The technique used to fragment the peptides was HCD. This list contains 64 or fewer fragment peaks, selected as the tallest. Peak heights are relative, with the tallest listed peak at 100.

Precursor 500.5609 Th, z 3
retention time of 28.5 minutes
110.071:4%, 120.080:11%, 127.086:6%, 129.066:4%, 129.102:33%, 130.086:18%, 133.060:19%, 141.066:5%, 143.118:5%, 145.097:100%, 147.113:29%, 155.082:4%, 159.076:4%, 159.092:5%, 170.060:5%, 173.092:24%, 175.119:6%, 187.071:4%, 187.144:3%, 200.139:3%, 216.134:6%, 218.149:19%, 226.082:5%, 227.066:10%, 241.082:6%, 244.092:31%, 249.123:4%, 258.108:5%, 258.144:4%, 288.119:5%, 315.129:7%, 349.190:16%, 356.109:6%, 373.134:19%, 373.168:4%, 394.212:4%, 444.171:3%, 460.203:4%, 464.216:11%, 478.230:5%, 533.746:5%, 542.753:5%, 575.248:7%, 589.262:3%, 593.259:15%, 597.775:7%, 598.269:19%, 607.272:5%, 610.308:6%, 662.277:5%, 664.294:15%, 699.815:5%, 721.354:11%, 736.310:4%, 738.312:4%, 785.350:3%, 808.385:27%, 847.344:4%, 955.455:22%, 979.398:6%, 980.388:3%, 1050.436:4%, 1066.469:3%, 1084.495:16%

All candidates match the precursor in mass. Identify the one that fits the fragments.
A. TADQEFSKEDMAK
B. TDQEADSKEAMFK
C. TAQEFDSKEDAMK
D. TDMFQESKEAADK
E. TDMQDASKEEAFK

The answer is A.

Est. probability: 99%
Fragment ions: a2 (145.097), y1-H2O (129.102), int. DQ (244.092), y1 (147.113), y7 (808.385), b2 (173.092), y8 (955.455), y10-NH3²⁺ (598.269), y2 (218.149), int. DQE (373.134), y1-NH3 (130.086), y9 (1084.495), y3 (349.190), y11²⁺ (664.294), y5 (593.259), y4 (464.216), imm F (120.080), y6 (721.354), y10-H2O²⁺ (597.775), y5-H2O (575.248), int. ADQ (315.129), int. SK (216.134), int. QE (258.108), y9-H2O²⁺ (533.746), y9²⁺ (542.753), y8²⁺ (478.230), b3 (288.119), y12²⁺ (699.815), int. SKED (460.203), int. AD-CO (159.076), b2-H2O (155.082), int. KE (258.144), int. KED (373.168), int. AD (187.071), y2-H2O (200.139), int. ADQE (444.171)